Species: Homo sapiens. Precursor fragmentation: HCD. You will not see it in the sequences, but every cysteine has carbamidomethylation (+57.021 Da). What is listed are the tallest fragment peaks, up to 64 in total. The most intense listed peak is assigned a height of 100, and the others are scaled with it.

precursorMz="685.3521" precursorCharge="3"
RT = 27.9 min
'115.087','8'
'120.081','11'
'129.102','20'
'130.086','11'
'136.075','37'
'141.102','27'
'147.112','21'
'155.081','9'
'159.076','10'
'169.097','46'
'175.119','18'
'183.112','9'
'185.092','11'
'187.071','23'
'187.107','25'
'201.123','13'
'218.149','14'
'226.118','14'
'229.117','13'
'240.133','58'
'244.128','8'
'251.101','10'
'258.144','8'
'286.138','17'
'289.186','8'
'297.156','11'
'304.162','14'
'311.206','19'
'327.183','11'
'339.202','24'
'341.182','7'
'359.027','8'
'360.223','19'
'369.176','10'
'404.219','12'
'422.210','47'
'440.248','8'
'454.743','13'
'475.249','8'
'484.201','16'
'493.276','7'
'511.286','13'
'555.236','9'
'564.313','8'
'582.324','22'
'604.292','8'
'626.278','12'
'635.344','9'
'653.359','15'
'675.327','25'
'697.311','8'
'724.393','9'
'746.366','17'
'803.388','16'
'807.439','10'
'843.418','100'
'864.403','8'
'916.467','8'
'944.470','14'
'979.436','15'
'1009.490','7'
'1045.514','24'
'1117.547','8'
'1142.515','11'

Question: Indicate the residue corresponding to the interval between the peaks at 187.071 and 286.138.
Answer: For a gap of 99.067, the match is valine (V), with residue mass 99.068.

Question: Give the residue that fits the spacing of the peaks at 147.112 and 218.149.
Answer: Taking the difference yields 71.037, in agreement with alanine (A), residue mass 71.037.

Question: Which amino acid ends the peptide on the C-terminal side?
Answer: K, that is, lysine.

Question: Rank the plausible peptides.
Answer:
- ADVPAAVTAAAATTPAAEDAAAK: high, 99%

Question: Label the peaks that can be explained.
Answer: {"843.42": "y9", "240.13": "internal PAA", "422.21": "y9 2+", "675.33": "y7", "339.20": "internal VPAA", "1045.51": "y11", "187.07": "b2", "147.11": "y1", "129.10": "y1-H2O", "360.22": "y4", "746.37": "y8", "286.14": "b3", "484.20": "internal PAAED", "226.12": "internal TAA-H2O", "944.47": "y10", "218.15": "y2", "511.29": "internal PAAVTA", "201.12": "y2-NH3", "130.09": "y1-NH3", "159.08": "a2", "369.18": "internal PAAE", "555.24": "internal PAAEDA", "440.25": "internal PAAVT", "258.14": "a3", "244.13": "internal TAA", "475.25": "y5", "604.29": "y6", "289.19": "y3", "341.18": "internal TPAA"}

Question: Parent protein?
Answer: Neuromodulin (GAP43, P17677), residues 168 to 190.

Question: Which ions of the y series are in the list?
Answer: y1, y2, y3, y4, y5, y6, y7, y8, y9, y10 and y11.